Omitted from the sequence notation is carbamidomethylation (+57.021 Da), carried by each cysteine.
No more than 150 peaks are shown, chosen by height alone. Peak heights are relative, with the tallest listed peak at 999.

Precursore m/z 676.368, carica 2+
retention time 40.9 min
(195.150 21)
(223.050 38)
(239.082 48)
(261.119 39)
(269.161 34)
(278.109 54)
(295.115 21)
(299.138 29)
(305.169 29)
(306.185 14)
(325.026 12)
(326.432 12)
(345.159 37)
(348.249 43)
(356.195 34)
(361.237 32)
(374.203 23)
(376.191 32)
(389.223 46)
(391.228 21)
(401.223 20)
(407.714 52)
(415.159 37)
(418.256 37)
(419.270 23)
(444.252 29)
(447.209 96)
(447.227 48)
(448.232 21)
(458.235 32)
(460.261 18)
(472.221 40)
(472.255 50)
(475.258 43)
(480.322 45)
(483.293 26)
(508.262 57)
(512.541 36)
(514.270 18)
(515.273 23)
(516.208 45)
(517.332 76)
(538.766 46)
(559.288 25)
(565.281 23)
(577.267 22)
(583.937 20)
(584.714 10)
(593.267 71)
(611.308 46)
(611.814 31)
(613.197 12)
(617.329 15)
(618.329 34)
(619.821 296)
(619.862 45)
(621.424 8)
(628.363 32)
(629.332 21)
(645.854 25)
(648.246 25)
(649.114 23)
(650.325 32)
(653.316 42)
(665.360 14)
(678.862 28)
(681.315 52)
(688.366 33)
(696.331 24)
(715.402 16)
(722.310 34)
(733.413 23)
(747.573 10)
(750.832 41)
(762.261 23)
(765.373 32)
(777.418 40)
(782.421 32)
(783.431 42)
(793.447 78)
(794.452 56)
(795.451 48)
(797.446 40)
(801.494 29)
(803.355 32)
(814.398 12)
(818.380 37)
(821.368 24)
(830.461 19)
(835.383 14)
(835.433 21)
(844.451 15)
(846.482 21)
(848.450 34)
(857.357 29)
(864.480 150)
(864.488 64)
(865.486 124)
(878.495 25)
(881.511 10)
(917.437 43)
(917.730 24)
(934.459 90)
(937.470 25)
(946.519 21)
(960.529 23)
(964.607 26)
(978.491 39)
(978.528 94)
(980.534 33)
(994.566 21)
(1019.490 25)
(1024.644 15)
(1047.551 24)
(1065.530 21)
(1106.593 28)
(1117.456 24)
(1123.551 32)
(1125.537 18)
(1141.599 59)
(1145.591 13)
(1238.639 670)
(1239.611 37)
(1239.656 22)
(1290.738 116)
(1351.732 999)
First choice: IPYNAFEVLGTK, probability 99%
Modified residues: none; Calculated mass: 1350.7184 Da; Matched intensity: 35%; Backbone bonds with an ion: 8 of 11; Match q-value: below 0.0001; From protein: Hypothetical transglycosylase (BruAb1_0031, Q57FY3); Location: 161-172; Organism: Brucella abortus
Fragment annotation: 1238.639 = y11, 619.821 = y11²⁺, 864.480 = y8, 865.486 = y8 isotope, 978.528 = y9, 934.459 = b8, 793.447 = y7, 517.332 = y5, 593.267 = PYNAF internal, 1141.599 = y10, 794.452 = y7 isotope, 795.451 = y7 2nd isotope, 611.308 = y11-NH3²⁺, 917.437 = b8-NH3, 818.380 = b7-NH3, 356.195 = b3-H2O, 722.310 = PYNAFE internal, 628.363 = y6-H2O, 611.814 = y11-NH3²⁺ isotope, 559.288 = b5, 1047.551 = b9, 960.529 = y9-H2O, 374.203 = b3, 846.482 = y8-H2O, 835.383 = b7

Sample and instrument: Sample species: Brucella abortus. Sample details: material: cell lysate; extract: Strep-tag affinity pull-down of MpcA (MagStrep XT beads). Digestion enzyme: trypsin. Instrument for these spectra: timsTOF Pro.